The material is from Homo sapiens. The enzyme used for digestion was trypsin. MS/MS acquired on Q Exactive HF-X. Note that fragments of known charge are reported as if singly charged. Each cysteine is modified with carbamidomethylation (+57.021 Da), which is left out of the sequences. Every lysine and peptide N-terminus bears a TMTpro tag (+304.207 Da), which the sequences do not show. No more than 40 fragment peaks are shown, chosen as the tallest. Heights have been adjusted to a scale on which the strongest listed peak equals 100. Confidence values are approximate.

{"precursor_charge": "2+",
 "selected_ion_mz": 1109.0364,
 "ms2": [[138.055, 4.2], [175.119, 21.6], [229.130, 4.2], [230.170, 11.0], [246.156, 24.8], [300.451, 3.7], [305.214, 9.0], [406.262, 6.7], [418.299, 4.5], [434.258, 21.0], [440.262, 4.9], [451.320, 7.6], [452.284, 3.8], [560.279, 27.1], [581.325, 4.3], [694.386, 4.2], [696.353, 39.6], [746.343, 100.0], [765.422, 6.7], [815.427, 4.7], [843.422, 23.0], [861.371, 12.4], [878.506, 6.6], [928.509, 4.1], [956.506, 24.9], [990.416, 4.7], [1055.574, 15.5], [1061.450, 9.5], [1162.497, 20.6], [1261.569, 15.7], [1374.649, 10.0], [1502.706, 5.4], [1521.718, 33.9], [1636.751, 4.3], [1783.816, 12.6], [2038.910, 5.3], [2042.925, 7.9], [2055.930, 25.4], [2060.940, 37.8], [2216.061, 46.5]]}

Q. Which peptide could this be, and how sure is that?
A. EFDFLVTAEDGEGAGEAR - almost certain

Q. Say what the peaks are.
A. 746.343 -> y8; 696.353 -> b3; 1521.718 -> y15; 560.279 -> y6; 956.506 -> b5; 246.156 -> y2; 843.422 -> b4; 175.119 -> y1; 434.258 -> b1; 1162.497 -> y12; 1261.569 -> y13; 1055.574 -> b6; 1783.816 -> y17; 861.371 -> y9; 1374.649 -> y14; 1061.450 -> y11; 305.214 -> tag ion; 406.262 -> a1; 990.416 -> y10; 815.427 -> a4; 581.325 -> b2; 1636.751 -> y16; 229.130 -> y2-NH3; 928.509 -> a5

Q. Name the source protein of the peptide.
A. Striatin-3 (STRN3, Q13033), residues 304 to 321.

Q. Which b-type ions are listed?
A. b1, b2, b3, b4, b5 and b6.

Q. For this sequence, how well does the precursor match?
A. With a calculated m/z of 1109.0352, the error comes to +1.1 ppm.

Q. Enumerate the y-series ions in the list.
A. y1, y2, y6, y8, y9, y10, y11, y12, y13, y14, y15, y16 and y17.